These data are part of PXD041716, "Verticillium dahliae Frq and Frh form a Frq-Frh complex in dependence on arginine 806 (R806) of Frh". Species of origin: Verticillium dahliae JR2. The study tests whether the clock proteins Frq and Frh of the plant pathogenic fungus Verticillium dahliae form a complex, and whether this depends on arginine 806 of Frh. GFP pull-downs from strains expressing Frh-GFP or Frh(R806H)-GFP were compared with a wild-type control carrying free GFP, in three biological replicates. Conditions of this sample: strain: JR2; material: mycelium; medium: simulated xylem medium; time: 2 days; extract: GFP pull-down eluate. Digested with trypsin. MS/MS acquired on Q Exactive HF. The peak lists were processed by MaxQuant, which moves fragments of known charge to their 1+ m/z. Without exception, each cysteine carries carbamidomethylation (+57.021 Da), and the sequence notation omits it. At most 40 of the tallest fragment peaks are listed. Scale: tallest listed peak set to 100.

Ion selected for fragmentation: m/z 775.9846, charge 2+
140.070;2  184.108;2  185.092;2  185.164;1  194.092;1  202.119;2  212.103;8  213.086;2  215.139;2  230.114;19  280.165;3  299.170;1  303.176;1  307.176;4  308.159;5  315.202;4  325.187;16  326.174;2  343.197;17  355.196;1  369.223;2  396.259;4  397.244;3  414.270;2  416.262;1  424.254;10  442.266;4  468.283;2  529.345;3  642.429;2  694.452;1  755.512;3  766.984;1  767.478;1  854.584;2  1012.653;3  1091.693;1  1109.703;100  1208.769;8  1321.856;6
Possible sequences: {"QTLVPGTVLILLAGR": "99%"}
Modified residues: none | Molecular formula: C71H127N19O19 | Error: -0.6 ppm | Share of listed intensity explained: 88% | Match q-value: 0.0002 | Protein match: 60S ribosomal protein L6 (BJF96_g4829, A0A2J8C4L0) | Taxon: Verticillium dahliae | Observed mass: 1549.955 Da | Residues the ladder does not order: Q1-T2, G6-T7, A13-R15
Labelled peaks:
  1109.703 y11+
  230.114 b2+
  343.197 b3+
  325.187 b3-H2O+
  424.254 b4-H2O+
  1208.769 y12+
  212.103 b2-H2O+
  1321.856 y13+
  442.266 b4+
  315.202 a3+
  755.512 y7+
  1012.653 y10+
  529.345 y5+
  326.174 b3-NH3+
  642.429 y6+
  414.270 a4+
  854.584 y8+
  468.283 internal-PGTVL
  215.139 internal-TL
  213.086 b2-NH3+
  202.119 a2+
  1091.693 y11-H2O+
  303.176 y3+
  767.478 precursor-NH3++
  766.984 precursor-H2O++
  416.262 y4+
  355.196 internal-VPGT